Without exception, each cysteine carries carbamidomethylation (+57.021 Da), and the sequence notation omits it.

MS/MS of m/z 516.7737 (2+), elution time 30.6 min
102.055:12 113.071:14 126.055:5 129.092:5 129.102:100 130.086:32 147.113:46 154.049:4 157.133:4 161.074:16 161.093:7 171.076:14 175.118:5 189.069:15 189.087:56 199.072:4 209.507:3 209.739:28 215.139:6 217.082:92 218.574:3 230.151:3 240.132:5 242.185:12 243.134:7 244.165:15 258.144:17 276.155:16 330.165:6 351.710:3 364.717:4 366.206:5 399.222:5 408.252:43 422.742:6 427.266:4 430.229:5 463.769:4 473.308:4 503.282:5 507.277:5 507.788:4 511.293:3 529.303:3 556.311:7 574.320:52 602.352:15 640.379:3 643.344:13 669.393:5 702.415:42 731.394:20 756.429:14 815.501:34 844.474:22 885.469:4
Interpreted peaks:
- 129.102: y1-H2O+
- 147.113: y1+
- 130.086: y1-NH3+
- 844.474: y7+
- 731.394: y6+
- 161.074: a2+
- 602.352: y5+
- 244.165: y2+
- 189.069: b2+
- 102.055: Imm-E
- 422.742: y7++
- 473.308: y4+
Best candidate: GMLEETKPK
Est. probability: 0.99
Also possible: none
Mass error: +0.7 ppm
Matched intensity: 34%
Protein: DNA polymerase III PolC-type (polC, A0A3S6QW05)
Observed mass: 1031.533 Da
Order not fixed by the main ion series: G1-M2, T6-K7
Probably mixed in: SELKANLEK/2 at m/z 516.29, with b2+ 217.082, y2+ 276.155, b3+ 330.165, y4+ 503.282, y5+ 574.320, b6+ 643.344, y6+ 702.415, b7+ 756.429, y7+ 815.501, b8+ 885.469

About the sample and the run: Conditions of this sample: organism: Liquorilactobacillus hordei; strain: TMW 1.1822; material: whole culture cells; treatment: none (single culture); time: 10 hour; medium: water kefir medium. Protease used: trypsin. Note that the data were acquired on Q Exactive HF with HCD fragmentation.